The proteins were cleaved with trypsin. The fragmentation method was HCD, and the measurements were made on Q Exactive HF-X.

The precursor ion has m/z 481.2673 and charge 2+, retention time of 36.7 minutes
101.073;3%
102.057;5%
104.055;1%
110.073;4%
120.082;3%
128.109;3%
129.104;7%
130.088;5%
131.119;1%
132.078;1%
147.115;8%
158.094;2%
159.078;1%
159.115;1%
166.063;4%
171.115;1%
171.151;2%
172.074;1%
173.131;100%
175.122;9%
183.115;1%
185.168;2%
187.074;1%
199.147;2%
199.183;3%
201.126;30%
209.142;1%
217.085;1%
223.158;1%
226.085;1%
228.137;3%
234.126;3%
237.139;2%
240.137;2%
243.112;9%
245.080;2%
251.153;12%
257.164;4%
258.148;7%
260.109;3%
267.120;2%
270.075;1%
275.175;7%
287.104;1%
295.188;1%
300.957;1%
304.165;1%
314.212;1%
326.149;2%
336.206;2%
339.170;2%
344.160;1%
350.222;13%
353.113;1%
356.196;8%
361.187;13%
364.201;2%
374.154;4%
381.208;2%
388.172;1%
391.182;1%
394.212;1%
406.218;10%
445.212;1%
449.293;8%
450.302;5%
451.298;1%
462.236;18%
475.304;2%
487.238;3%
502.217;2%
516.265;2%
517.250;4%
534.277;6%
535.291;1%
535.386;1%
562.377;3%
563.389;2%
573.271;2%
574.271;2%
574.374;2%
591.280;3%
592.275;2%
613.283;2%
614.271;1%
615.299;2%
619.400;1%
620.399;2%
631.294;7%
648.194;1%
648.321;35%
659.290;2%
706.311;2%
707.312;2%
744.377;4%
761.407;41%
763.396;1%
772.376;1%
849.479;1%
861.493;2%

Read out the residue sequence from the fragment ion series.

For the precursor at m/z 481.2673 in charge state 2+, the neutral mass is 960.520 Da.

The y ions, taken from the C-terminus, build up from water plus a proton (19.018):
y1 147.115: +128.097 = K
y2 275.175: +128.060 = Q
y3 406.218: +131.043 = M
y4 534.277: +128.059 = Q
y5 648.321: +114.044 = N
y6 761.407: +113.086 = L/I
Step from the last y ion to MH+: 200.12 = possibly L/I + S, or T + V (order not shown)

The b series is read from the N-terminus and starts from a proton (1.007):
b2 201.126: +200.119 = possibly L/I + S, or T + V (order not shown)
b3 314.212: +113.086 = L/I

Combined: (200.119 Da)LNQMQK. These steps give only the mass of each gap. L = Leu or Ile.

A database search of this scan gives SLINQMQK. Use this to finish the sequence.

- SL: calculated 200.116, observed 200.119
Calculated mass 960.506 Da; observed 960.520 Da.

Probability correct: 99%
Fragment matches: 147.12 = y1; 275.18 = y2; 406.22 = y3; 534.28 = y4; 648.32 = y5; 761.41 = y6; 381.21 = y6^2+; 201.13 = b2; 314.21 = b3; 129.10 = y1-H2O; 130.09 = y1-NH3; 257.16 = y2-H2O; 258.15 = y2-NH3; 516.27 = y4-H2O; 517.25 = y4-NH3; 631.29 = y5-NH3; 744.38 = y6-NH3; 183.12 = b2-H2O; 173.13 = a2; 228.14 = internal IN; 243.11 = internal NQ; 260.11 = internal QM; 356.20 = internal INQ; 374.15 = internal NQM; 388.17 = internal QMQ; 487.24 = internal INQM; 502.22 = internal NQMQ; 101.07 = Q immonium; 104.06 = M immonium
Likely co-fragmented peptide: IHVVLGNDETGER, 3+, precursor 480.25. Ions: 175.12 = y1; 251.15 = b2; 304.17 = y2; 350.22 = b3; 361.19 = y3; 449.29 = b4; 462.24 = y4; 562.38 = b5; 591.28 = y5; 619.40 = b6; 706.31 = y6